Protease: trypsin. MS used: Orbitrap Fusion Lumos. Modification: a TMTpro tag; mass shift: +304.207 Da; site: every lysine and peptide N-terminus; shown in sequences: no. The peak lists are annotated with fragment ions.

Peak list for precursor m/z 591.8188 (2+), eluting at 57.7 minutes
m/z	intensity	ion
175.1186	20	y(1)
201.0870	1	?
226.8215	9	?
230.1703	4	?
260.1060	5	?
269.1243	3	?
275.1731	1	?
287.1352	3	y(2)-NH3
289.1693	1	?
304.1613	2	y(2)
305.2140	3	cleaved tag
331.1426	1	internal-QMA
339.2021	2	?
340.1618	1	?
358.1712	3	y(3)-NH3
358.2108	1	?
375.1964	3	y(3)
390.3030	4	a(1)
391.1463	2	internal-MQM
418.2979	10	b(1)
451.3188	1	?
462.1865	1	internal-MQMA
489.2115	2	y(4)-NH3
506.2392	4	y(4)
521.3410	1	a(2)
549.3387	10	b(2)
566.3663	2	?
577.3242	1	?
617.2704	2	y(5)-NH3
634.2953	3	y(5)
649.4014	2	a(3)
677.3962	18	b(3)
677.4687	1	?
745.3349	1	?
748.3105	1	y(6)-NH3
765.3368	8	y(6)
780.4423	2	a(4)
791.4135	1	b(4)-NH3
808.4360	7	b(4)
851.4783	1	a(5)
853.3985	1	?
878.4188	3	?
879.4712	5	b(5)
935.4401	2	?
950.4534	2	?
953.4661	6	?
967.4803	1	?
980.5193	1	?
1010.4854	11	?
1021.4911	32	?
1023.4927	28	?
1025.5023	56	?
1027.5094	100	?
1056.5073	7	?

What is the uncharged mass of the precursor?
Taking the proton mass 1.00728 off the m/z and then multiplying by 2 gives 1181.623 Da.

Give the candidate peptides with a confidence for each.
LMQMAER [99%]

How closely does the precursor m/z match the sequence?
The mass error is +0.8 ppm, as the calculated m/z is 591.8183.

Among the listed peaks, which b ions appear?
b1, b2, b3, b4 and b5.

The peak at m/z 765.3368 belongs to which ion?
The peak at m/z 765.3368 belongs to y(6), i.e. the last 6 residues (MQMAER), charge 1+.